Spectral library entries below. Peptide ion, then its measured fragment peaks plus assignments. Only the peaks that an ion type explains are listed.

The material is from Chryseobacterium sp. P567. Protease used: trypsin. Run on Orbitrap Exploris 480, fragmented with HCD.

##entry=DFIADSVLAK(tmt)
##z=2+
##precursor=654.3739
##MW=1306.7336
mass/charge   Rel. Int.       label
-----------------------------------
    120.081          15  immonium F
    157.133           4 internal-IA-CO
    185.128           6 internal-IA
    187.071           2 internal-AD
    203.066           3 internal-DS
    230.170          22  intact tag
    233.165           4 internal-FI-CO
    235.107          63          a2
    256.093           5 internal-ADS-H2O
    261.159           4 internal-FI
    263.102          70          b2
    274.103           5 internal-ADS
    284.124           4 internal-DSV-H2O
    300.155           9 internal-IAD
    302.135           2 internal-DSV
    348.192           2          a3
    373.172           2 internal-ADSV
    376.187          25          b3
    376.276          54          y1
    447.227           8          b4
    447.312          77          y2
    560.396         100          y3
    631.272           5      b6-H2O
    649.281           3          b6
    659.465          22          y4
    746.496          32          y5
    843.512           3      y6-H2O
    861.523          30          y6
    914.548           4      y7-H2O
    932.560          34          y7
   1045.641           3          y8
Confidence: 99%

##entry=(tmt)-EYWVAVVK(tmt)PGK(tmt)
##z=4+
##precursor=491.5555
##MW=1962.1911
mass/charge   Rel. Int.       label
-----------------------------------
    136.076           7  immonium Y
    143.118          16 internal-VA-CO
    159.092          36  immonium W
    171.113          12 internal-VA
    230.170          69  intact tag
    265.678          17        y3++
    331.218           4          a1
    359.213          26          b1
    376.276          26          y1
    433.297          18          y2
    444.307          41        y4++
    457.333          16 internal-VK(tmt)
    485.328           8    y5-NH3++
    493.841          48        y5++
    494.281          10          a2
    522.276          59          b2
    530.350         100          y3
    543.376          36        y6++
    556.401          16 internal-VVK(tmt)
    578.894          76        y7++
    627.439          20 internal-AVVK(tmt)
    628.434          12        y8++
    680.360          21          a3
    708.355          87          b3
    779.428           4          a4
    807.422          34          b4
    878.459          24          b5
    977.532           3          b6
Confidence: 99%

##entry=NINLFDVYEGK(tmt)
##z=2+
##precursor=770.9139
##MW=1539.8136
mass/charge   Rel. Int.       label
-----------------------------------
    120.081          14  immonium F
    136.076           6  immonium Y
    200.139         100          a2
    211.107           7      b2-NH3
    228.134          90          b2
    230.170          34  intact tag
    263.103           4 internal-FD
    314.182           3          a3
    324.167           5      b3-H2O
    325.150          11      b3-NH3
    341.218           3 internal-INL
    342.177          56          b3
    362.171           3 internal-FDV
    375.203           9 internal-NLF
    376.186           5 internal-LFD
    376.275          20          y1
    427.267           3          a4
    433.297          69          y2
    455.261          14          b4
    490.230           9 internal-NLFD
    544.330           6      y3-H2O
    562.339          50          y3
    707.398           2      y4-H2O
    725.402          99          y4
    824.470          42          y5
    921.484           3      y6-H2O
    939.497          62          y6
   1068.552           4      y7-H2O
   1086.565          56          y7
   1199.650          14          y8
   1296.670           2      y9-NH3
   1313.693          12          y9
Confidence: 99%

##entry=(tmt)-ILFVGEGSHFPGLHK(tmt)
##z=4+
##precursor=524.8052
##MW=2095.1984
mass/charge   Rel. Int.       label
-----------------------------------
    110.071          22  immonium H
    120.081         100  immonium F
    155.081           2 internal-PG
    230.170          12  intact tag
    257.141           2 internal-HF-CO
    257.171           7        y2++
    282.120           4 internal-GSH
    285.135           3 internal-HF
    315.259           3          a1
    343.254           9          b1
    376.275          22          y1
    390.750           6        y5++
    456.338          21          b2
    464.284           4        y6++
    513.334           9          y2
    575.412           3          a3
    603.406          26          b3
    697.872           4       y11++
    702.472           3          b4
    759.496           5          b5
    780.491          22          y5
    868.476           4   y14-H2O++
    927.559           3          y6
   1032.593           2          b8
Confidence: 99%